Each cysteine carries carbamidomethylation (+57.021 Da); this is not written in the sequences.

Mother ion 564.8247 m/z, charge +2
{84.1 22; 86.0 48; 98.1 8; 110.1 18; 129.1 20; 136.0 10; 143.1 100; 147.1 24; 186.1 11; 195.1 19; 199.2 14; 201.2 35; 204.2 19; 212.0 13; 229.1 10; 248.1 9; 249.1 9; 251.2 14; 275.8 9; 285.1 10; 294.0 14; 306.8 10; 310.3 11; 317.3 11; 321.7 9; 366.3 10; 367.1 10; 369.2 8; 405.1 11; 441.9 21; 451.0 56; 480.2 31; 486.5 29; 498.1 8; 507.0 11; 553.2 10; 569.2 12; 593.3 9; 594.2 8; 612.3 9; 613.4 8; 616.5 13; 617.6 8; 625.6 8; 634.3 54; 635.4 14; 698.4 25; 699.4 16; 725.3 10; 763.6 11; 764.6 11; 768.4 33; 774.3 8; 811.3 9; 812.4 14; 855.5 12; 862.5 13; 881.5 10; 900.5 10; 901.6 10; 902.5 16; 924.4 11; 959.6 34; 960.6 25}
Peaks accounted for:
147.1 y1
204.2 y2
317.3 y3
616.5 y6
763.6 y7
900.5 y8
451.0 y8(2+)
229.1 b2
366.3 b3
612.3 b5
812.4 b7
129.1 y1-H2O
186.1 y2-H2O
201.2 a2
86.0 imm. L/I
110.1 imm. H
Best candidate: VEHFVSILGK [99%]
Mods: none
Elemental formula: C53H85N13O14
Precursor mass error: +0.8 ppm
Matched intensity: 29%
Bonds covered: 7 of 9
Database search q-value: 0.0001
Species: Homo sapiens
Precursor neutral mass: 1127.635 Da

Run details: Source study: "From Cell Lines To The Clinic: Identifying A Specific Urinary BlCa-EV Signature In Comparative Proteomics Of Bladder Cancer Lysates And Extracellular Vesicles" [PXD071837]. This one is from Homo sapiens. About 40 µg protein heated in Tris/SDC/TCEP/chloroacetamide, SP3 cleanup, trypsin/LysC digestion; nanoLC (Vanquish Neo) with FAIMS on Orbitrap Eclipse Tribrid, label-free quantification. Cleavage enzyme: trypsin. How were the spectra acquired? On Orbitrap Eclipse, using HCD. Expect fragment mass errors of up to 0.5 m/z.